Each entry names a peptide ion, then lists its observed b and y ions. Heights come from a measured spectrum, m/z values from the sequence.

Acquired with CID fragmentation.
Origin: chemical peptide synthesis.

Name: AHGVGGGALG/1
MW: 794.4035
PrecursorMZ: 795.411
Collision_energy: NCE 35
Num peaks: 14
260.160 1 y(3)
266.125 2 b(3)
317.182 1 y(4)
365.193 6 b(4)
374.203 1 y(5)
422.215 4 b(5)
431.225 2 y(6)
479.236 4 b(6)
530.293 3 y(7)
536.258 7 b(7)
587.315 24 y(8)
607.295 44 b(8)
720.379 100 b(9)
724.374 5 y(9)

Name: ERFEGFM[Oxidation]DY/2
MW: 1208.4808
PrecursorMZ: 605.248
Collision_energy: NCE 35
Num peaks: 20
182.081 15 y(1)
286.151 13 b(2)
297.108 84 y(2)
310.145 1 b(5)++
383.680 1 b(6)++
433.219 12 b(3)
444.144 83 y(3)
457.197 8 b(7)++
514.711 65 b(8)++
540.726 1 y(8)++
562.262 63 b(4)
591.212 14 y(4)
619.283 14 b(5)
648.233 44 y(5)
766.352 65 b(6)
777.276 12 y(6)
913.387 100 b(7)
924.344 26 y(7)
1028.414 47 b(8)
1080.446 1 y(8)

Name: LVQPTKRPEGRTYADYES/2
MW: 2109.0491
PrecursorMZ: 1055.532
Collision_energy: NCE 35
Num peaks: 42
341.218 1 b(3)
398.156 1 y(3)
438.271 1 b(4)
513.183 1 y(4)
525.309 1 b(9)++
531.230 1 y(9)++
539.319 1 b(5)
584.220 1 y(5)
631.870 1 b(11)++
644.278 1 y(11)++
667.414 1 b(6)
682.394 1 b(12)++
722.329 1 y(12)++
747.283 1 y(6)
763.926 1 b(13)++
786.376 1 y(13)++
799.444 2 b(14)++
823.515 4 b(7)
848.331 10 y(7)
856.958 100 b(15)++
885.426 3 y(15)++
920.568 1 b(8)
938.489 3 b(16)++
949.456 1 y(16)++
998.990 1 y(17)++
1003.010 26 b(17)++
1004.432 2 y(8)
1049.610 2 b(9)
1061.453 4 y(9)
1106.632 1 b(10)
1190.496 1 y(10)
1262.733 1 b(11)
1287.549 5 y(11)
1363.781 1 b(12)
1443.650 1 y(12)
1526.844 1 b(13)
1571.745 1 y(13)
1597.881 1 b(14)
1672.792 1 y(14)
1712.908 1 b(15)
1769.845 1 y(15)
1875.971 1 b(16)

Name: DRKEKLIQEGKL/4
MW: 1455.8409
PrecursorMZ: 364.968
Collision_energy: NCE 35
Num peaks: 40
132.102 12 y(1)
136.571 1 b(2)++
159.113 1 y(3)++
200.619 2 b(3)++
219.794 4 b(5)+++
223.634 1 y(4)++
260.197 6 y(2)
265.140 6 b(4)++
272.135 6 b(2)
287.663 9 y(5)++
295.184 25 b(7)+++
310.199 1 y(8)+++
317.218 83 y(3)
329.188 15 b(5)++
337.870 46 b(8)+++
344.205 3 y(6)++
380.884 26 b(9)+++
385.730 21 b(6)++
395.912 6 y(10)+++
399.891 15 b(10)+++
400.230 15 b(3)
442.272 66 b(7)++
442.589 66 b(11)+++
446.261 100 y(4)
447.945 5 y(11)+++
464.795 6 y(8)++
506.301 36 b(8)++
529.273 7 b(4)
529.316 7 y(9)++
570.822 11 b(9)++
574.320 5 y(5)
593.364 1 y(10)++
599.333 11 b(10)++
657.368 1 b(5)
663.380 1 b(11)++
671.414 1 y(11)++
687.404 1 y(6)
770.452 1 b(6)
800.488 1 y(7)
883.536 1 b(7)

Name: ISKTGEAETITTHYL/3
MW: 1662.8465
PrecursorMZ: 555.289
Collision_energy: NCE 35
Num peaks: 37
201.123 4 b(2)
244.147 1 b(5)++
267.140 1 y(4)++
295.165 9 y(2)
308.669 2 b(6)++
317.663 3 y(5)++
329.218 5 b(3)
344.187 2 b(7)++
374.205 6 y(6)++
408.709 11 b(8)++
424.729 10 y(7)++
430.266 3 b(4)
432.224 8 y(3)
459.232 19 b(9)++
487.287 3 b(5)
489.251 20 y(8)++
515.774 28 b(10)++
524.769 7 y(9)++
533.272 29 y(4)
566.298 6 b(11)++
589.290 1 y(10)++
616.330 12 b(6)
634.320 100 y(5)
668.325 3 y(12)++
685.352 31 b(13)++
687.367 7 b(7)
732.372 16 y(13)++
747.404 23 y(6)
766.883 60 b(14)++
775.888 18 y(14)++
816.410 17 b(8)
848.451 15 y(7)
917.457 12 b(9)
977.494 2 y(8)
1030.542 2 b(10)
1048.531 1 y(9)
1335.643 1 y(12)

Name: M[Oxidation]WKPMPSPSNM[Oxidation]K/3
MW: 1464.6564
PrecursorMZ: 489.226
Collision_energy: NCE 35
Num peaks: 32
147.113 1 y(1)
147.578 1 y(2)++
204.599 1 y(3)++
231.612 1 b(3)++
248.115 1 y(4)++
280.138 1 b(4)++
294.148 2 y(2)
296.642 33 y(5)++
334.122 5 b(2)
340.158 1 y(6)++
345.659 7 b(5)++
388.684 43 y(7)++
394.185 9 b(6)++
408.191 3 y(3)
437.701 54 b(7)++
454.204 4 y(8)++
462.217 100 b(3)
495.223 6 y(4)
529.744 2 b(9)++
559.270 4 b(4)
566.778 11 y(10)++
586.765 2 b(10)++
592.276 66 y(5)
659.818 5 y(11)++
660.283 6 b(11)++
679.308 11 y(6)
690.310 47 b(5)
776.361 23 y(7)
787.363 1 b(6)
874.395 10 b(7)
907.401 1 y(8)
1004.454 1 y(9)